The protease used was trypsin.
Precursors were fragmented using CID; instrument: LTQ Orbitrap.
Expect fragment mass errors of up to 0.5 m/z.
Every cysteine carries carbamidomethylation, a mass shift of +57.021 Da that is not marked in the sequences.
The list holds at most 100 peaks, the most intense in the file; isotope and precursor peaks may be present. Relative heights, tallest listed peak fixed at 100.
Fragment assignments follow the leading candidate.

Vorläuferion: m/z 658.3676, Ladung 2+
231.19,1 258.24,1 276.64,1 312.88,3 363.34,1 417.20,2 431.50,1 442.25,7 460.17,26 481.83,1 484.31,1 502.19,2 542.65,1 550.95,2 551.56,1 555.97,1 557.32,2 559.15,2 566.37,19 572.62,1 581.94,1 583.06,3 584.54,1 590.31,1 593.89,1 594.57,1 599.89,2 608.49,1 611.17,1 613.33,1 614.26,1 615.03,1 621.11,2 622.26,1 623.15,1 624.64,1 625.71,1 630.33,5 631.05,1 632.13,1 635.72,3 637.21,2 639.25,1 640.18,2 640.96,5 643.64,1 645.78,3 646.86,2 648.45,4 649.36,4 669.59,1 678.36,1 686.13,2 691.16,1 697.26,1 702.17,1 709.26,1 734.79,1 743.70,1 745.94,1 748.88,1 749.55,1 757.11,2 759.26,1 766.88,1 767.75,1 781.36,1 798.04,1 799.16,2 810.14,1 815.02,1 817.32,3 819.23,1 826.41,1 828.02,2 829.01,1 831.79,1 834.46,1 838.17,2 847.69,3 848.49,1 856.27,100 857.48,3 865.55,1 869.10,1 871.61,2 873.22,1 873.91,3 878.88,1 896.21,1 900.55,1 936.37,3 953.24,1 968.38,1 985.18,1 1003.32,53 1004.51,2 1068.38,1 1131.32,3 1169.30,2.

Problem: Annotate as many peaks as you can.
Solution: y6 = 630.33, y8 = 856.27, y9 = 1003.32, y9 2+ = 502.19, y10 = 1131.32, y10 2+ = 566.37, b3 = 312.88, b4 = 460.17, b6 = 686.13, b7 = 757.11, b11 = 1169.30, b4-H2O = 442.25, b9-NH3 = 936.37, parent-H2O 2+ = 649.36, y9 iso1 = 1004.51

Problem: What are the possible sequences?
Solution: ALKFPEAPVSEK (0.99)

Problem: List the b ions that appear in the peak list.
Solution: b3, b4, b6, b7 and b11.

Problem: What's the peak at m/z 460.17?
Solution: m/z 460.17: b4, the first 4 residues (ALKF), charge 1+.